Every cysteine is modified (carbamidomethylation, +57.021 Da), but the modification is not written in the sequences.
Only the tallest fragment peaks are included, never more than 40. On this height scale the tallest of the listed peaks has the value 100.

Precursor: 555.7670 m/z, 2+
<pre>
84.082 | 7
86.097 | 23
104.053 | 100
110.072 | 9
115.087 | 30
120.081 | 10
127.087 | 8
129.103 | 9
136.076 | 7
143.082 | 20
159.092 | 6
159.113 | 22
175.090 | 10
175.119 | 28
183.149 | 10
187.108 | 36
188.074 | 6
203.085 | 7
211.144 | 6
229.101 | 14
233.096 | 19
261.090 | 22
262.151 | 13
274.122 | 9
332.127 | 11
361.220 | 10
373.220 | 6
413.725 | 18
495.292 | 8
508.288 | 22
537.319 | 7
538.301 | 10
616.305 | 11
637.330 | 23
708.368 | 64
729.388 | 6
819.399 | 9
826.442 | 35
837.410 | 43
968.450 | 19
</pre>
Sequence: AAMEAEFVSR, probability 99%
Explained intensity: 64%
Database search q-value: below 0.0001
Neutral mass: 1109.519 Da
What each peak is:
M immonium: 104.053
a2: 115.087
F immonium: 120.081
b2: 143.082
int(AM-CO): 175.090
y1: 175.119
int(AM): 203.085
int(ME-CO): 233.096
int(ME): 261.090
y2: 262.151
b3: 274.122
int(AME): 332.127
y3: 361.220
y4: 508.288
y5: 637.330
y6: 708.368
y7-H2O: 819.399
y7: 837.410
y8: 968.450
Further peaks fit a co-eluting peptide: SVVPLQDTPR (2+, m/z 556.31): b2 187.108, y3 373.220, y5 616.305, y6 729.388, y7 826.442

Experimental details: The sample material stems from Myxococcus xanthus DK 1622. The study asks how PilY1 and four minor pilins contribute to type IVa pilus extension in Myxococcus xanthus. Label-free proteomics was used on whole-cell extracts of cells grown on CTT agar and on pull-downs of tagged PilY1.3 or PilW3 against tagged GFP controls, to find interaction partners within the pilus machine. The protease here was trypsin. Recorded on Q Exactive.